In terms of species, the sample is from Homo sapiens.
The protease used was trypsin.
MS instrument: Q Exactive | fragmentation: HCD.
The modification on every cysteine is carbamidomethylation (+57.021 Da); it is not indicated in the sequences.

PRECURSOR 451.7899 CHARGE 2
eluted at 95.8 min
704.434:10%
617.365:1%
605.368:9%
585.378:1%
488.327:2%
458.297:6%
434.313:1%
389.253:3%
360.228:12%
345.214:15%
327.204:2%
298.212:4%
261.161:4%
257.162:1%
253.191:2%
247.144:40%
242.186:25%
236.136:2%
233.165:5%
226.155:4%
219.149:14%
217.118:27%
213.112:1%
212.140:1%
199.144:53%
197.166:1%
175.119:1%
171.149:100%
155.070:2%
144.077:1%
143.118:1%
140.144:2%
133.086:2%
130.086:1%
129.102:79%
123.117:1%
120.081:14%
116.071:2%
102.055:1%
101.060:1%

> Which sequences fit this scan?
1. VVVFIKPT (very high, 99%)

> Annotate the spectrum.
217.118: y2, 345.214: y3, 458.297: y4, 605.368: y5, 704.434: y6, 199.144: b2, 298.212: b3, 102.055: y1-H2O, 327.204: y3-H2O, 171.149: a2, 219.149: internal-VF-CO, 226.155: internal-KP, 233.165: internal-FI-CO, 242.186: internal-IK, 247.144: internal-VF, 261.161: internal-FI, 360.228: internal-VFI, 389.253: internal-FIK, 488.327: internal-VFIK, 120.081: immonium F

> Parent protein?
Glutaredoxin-1 (GLRX, P35754), residues 15 to 22.